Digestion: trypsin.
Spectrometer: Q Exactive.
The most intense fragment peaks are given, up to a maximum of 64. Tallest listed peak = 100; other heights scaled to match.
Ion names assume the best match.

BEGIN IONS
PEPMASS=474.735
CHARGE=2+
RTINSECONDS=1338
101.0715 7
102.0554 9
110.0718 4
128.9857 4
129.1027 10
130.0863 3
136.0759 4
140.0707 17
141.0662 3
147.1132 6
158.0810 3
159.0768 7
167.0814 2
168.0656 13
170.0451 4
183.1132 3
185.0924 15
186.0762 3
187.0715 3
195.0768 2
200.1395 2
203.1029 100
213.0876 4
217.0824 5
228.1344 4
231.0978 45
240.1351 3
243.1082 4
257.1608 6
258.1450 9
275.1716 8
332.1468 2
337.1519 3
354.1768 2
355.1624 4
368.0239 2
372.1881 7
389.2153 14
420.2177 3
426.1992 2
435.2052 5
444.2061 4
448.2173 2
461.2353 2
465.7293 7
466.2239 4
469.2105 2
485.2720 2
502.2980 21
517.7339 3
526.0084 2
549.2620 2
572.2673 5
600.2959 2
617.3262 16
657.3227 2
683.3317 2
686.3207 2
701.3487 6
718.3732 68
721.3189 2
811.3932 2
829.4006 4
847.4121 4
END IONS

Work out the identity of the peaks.
147.11 y1 +K
275.17 y2 +Q
389.22 y3 +N
502.30 y4 +L
617.33 y5 +D
718.37 y6 +T
847.41 y7 +E
231.10 b2 +TE
332.15 b3 +T
129.10 y1-H2O
130.09 y1-NH3
257.16 y2-H2O
258.15 y2-NH3
372.19 y3-NH3
485.27 y4-NH3
600.30 y5-NH3
701.35 y6-NH3
829.40 y7-H2O
213.09 b2-H2O
203.10 a2
465.73 p-H2O 2+
466.22 p-NH3 2+
200.14 LN-CO internal
217.08 TD internal
228.13 LN internal
243.11 NQ internal
444.21 TDLN internal
101.07 imm. Q
102.06 imm. E

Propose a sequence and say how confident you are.
TETDLNQK
Match probability: 99%

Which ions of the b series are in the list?
b2 and b3.

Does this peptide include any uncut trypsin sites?
Missed sites: 0.

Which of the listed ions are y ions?
y1, y2, y3, y4, y5, y6 and y7.

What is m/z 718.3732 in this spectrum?
m/z 718.3732, ion y6, the last 6 residues (TDLNQK), charge 1+.